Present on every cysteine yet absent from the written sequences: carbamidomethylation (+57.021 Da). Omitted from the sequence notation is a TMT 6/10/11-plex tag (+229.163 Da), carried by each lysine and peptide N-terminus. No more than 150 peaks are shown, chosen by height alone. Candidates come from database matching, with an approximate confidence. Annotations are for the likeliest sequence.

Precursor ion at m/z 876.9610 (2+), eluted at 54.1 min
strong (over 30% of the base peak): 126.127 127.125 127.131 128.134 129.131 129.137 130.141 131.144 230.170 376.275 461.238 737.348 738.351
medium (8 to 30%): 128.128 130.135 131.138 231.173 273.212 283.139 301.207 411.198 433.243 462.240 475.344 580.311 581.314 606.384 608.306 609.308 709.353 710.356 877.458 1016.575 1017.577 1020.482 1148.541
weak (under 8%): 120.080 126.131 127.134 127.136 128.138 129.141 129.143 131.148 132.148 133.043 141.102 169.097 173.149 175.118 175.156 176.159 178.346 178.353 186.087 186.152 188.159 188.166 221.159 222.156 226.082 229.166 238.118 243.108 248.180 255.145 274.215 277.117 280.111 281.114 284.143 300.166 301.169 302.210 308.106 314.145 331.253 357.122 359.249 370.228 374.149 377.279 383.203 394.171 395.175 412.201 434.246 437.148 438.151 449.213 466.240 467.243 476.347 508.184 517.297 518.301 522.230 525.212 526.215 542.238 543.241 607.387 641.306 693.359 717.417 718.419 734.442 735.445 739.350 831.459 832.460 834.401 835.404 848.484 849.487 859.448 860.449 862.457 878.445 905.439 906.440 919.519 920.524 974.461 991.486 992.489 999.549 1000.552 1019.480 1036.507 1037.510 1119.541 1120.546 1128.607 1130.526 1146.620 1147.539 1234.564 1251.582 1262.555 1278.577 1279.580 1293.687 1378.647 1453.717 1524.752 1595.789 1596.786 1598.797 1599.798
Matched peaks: 120.080 imm F, 126.127 reporter, 126.131 reporter, 127.125 reporter, 127.131 reporter, 127.134 reporter, 127.136 reporter, 128.128 reporter, 128.134 reporter, 128.138 reporter, 129.131 reporter, 129.137 reporter, 129.141 reporter, 129.143 reporter, 130.135 reporter, 130.141 reporter, 131.138 reporter, 131.144 reporter, 131.148 reporter, 132.148 reporter M+1, 133.043 imm C(cam), 141.102 internal PA-CO, 169.097 internal PA, 186.087 internal AN, 230.170 intact tag, 231.173 intact tag M+1, 243.108 internal NQ, 273.212 a1, 274.215 a1 M+1, 277.117 internal FE, 280.111 internal CF-CO, 281.114 internal CF-CO M+1, 283.139 internal PAN, 284.143 internal PAN M+1, 301.207 b1, 302.210 b1 M+1, 308.106 internal CF, 314.145 internal ANQ, 359.249 y1-NH3, 374.149 internal NQM, 376.275 y1, 377.279 y1 M+1, 411.198 internal PANQ, 412.201 internal PANQ M+1, 433.243 a2, 434.246 a2 M+1, 437.148 internal CFE, 438.151 internal CFE M+1, 461.238 b2, 462.240 b2 M+1, 475.344 y2, 476.347 y2 M+1, 542.238 internal PANQM, 543.241 internal PANQM M+1, 580.311 a3, 581.314 a3 M+1, 606.384 y3, 607.387 y3 M+1, 608.306 b3, 609.308 b3 M+1, 641.306 internal PANQMV, 709.353 a4, 710.356 a4 M+1, 717.417 y4-NH3, 718.419 y4-NH3 M+1, 734.442 y4, 735.445 y4 M+1, 737.348 b4, 738.351 b4 M+1, 739.350 b4 M+2, 831.459 y5-NH3, 832.460 y5-NH3 M+1, 834.401 b5, 848.484 y5, 849.487 y5 M+1, 905.439 b6, 906.440 b6 M+1, 919.519 y6, 991.486 a7, 992.489 a7 M+1, 999.549 y7-NH3, 1000.552 y7-NH3 M+1, 1016.575 y7, 1019.480 b7, 1119.541 a8, 1147.539 b8, 1278.577 b9
Likeliest peptide: ACFEPANQMVK, probability 99%
Modified residues: only the fixed ones
Calculated mass: 1751.9104 Da
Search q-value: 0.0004
Order not shown by the fragments: none

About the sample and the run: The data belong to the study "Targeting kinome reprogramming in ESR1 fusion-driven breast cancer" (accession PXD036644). Organisms in this study: Homo sapiens and Mus musculus. The proteins underwent trypsin digestion. Instrument used: LTQ Orbitrap. Fragmentation used: HCD.